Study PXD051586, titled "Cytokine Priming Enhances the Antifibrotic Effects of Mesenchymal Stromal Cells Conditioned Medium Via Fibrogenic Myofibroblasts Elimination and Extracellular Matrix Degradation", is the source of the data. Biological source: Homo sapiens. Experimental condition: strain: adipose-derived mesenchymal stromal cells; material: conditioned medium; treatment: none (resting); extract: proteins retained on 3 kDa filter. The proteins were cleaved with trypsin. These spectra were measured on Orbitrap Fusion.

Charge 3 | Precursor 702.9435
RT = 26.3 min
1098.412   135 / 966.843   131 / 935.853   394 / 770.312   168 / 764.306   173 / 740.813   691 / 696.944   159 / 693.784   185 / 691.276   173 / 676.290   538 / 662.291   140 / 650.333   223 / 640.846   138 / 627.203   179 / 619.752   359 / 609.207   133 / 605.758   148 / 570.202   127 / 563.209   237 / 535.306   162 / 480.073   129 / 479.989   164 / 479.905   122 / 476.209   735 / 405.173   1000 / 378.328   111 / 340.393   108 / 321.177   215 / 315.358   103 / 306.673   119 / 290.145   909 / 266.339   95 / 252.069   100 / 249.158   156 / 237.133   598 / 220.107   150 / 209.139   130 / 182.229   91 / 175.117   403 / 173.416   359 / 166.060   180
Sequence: VHKEC[+58.0055]C[+58.0055]HGDLLEC[+47.9847]ADDR - 0.90
Modified residues: carboxymethylation on C5, carboxymethylation on C6 and trioxidation on C13; Theoretical neutral mass: 2105.8089 Da; Share of listed intensity explained: 61%; Bonds covered: 9 of 16; Protein's organism: Bos taurus; Order not shown by the fragments: V1-H2, K3-D9
Fragment assignments: {"175.117": "y1", "209.139": "a2", "237.133": "b2", "290.145": "y2", "405.173": "y3", "476.209": "y4", "563.209": "b9^2+", "619.752": "b10^2+", "627.203": "y5", "676.290": "b11^2+", "696.944": "precursor-18^3+", "740.813": "b12^2+", "935.853": "y15^2+", "966.843": "b16^2+"}